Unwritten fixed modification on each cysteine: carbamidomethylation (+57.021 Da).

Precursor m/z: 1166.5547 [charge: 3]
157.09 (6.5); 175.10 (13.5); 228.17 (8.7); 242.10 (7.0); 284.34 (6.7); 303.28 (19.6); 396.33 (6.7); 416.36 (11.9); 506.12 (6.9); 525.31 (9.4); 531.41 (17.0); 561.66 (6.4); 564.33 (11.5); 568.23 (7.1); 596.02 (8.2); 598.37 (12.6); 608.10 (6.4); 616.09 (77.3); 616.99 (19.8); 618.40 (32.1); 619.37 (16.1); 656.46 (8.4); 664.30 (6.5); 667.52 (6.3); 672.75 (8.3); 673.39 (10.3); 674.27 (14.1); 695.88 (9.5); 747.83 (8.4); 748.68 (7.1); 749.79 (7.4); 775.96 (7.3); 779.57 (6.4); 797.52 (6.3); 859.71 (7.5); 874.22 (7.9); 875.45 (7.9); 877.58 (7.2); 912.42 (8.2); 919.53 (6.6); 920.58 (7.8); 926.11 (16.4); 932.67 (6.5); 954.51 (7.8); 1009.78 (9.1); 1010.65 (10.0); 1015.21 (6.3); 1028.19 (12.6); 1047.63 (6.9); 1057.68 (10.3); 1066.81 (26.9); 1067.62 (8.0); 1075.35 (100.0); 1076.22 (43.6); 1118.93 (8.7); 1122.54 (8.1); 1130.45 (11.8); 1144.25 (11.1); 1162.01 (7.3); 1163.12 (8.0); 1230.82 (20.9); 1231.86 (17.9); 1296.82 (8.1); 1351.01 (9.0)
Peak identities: 175.10 y1, 303.28 y2, 416.36 y3, 531.41 y4, 618.40 y5, 875.45 y7, 932.67 y8, 1230.82 y11, 616.09 y11 2+, 1075.35 y20 2+, 525.31 b5, 564.33 b6-H2O, 779.57 b8-NH3, 877.58 b9-H2O, 667.52 a7, 619.37 y5 iso1, 1231.86 y11 iso1
Interpretation: ELGPQGITVNLVQPGSTDTDMNPSNGEQSDLQR 0.90
Error: +1.3 ppm
Matched intensity: 45%
Backbone bonds with an ion: 10 of 32
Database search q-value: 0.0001
Measured neutral mass: 3496.642 Da
Residues the ladder does not order: E1-Q5, G6-Q13, P14-N22, P23-N25, E27-Q28

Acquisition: Species: Methylorubrum extorquens PA1. Sample details: strain: PA1; material: bacterial cells. Cleavage enzyme: trypsin. Data were collected with HCD fragmentation on Orbitrap Fusion. Fragments were measured at unit resolution, so match them within 0.5 m/z.